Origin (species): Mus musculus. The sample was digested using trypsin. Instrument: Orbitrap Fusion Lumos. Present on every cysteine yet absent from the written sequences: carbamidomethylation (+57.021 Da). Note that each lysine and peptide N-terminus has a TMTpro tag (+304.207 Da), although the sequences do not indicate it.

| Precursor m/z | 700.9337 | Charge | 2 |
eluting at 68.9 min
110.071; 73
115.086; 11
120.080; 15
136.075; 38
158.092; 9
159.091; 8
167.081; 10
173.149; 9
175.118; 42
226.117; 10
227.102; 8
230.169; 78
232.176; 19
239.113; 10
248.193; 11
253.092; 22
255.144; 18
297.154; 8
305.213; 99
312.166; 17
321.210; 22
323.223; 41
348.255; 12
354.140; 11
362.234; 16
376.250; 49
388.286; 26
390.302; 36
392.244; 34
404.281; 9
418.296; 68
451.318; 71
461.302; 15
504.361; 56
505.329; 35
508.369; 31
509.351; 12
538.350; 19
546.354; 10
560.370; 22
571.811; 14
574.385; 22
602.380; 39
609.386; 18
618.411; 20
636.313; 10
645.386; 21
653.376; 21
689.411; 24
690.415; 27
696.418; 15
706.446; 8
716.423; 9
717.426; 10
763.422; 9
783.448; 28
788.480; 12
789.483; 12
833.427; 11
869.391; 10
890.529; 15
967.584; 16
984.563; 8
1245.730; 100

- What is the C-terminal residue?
  K (lysine).

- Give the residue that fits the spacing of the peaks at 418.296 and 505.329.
  That is a gap of 87.033, so it matches serine (S) (residue mass 87.032).

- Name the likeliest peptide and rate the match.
  LSLSSGTK
How sure: high, 99%
Next best: none

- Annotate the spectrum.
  [(305.21, "tag ion"), (451.32, "y1+"), (418.30, "b1+"), (390.30, "a1+"), (505.33, "b2+"), (783.45, "y5+"), (618.41, "b3+"), (609.39, "y3+"), (696.42, "y4+")]

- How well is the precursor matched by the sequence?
  The theoretical m/z is 700.9339, which gives an error of -0.2 ppm.

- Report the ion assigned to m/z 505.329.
  The peak at m/z 505.329 comes from b2+, that is, the first 2 residues (LS), charge 1+.

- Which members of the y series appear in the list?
  y1, y3, y4 and y5.

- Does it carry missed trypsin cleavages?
  The peptide contains none.